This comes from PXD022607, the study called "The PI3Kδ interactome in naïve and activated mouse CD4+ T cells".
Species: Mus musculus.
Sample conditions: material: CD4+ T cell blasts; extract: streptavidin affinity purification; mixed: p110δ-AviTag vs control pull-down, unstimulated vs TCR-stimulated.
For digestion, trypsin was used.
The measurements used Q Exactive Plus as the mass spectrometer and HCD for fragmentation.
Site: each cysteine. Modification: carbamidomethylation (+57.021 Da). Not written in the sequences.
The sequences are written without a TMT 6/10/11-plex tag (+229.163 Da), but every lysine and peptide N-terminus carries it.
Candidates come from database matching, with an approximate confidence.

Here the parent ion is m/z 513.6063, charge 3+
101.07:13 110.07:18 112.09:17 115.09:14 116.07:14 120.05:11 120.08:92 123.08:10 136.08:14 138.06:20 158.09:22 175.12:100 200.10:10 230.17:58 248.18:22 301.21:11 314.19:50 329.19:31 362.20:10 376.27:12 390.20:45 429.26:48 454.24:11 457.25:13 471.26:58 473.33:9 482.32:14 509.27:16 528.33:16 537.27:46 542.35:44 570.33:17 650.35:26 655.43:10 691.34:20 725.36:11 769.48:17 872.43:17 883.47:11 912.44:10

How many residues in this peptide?
Residue count: 10.

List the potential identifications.
CFIFDRPAQR
ID confidence: confident, 99%

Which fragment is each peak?
immonium Q = 101.07 | immonium R-NH3 = 112.09 | immonium F = 120.08 | y1-NH3 = 158.09 | y1 = 175.12 | int AQ = 200.10 | intact tag = 230.17 | y5++ = 314.19 | a1 = 362.20 | b1 = 390.20 | y4-NH3 = 454.24 | y4 = 471.26 | a2 = 509.27 | b2 = 537.27 | b3 = 650.35 | y6-NH3 = 725.36 | y7-NH3 = 872.43 | b5 = 912.44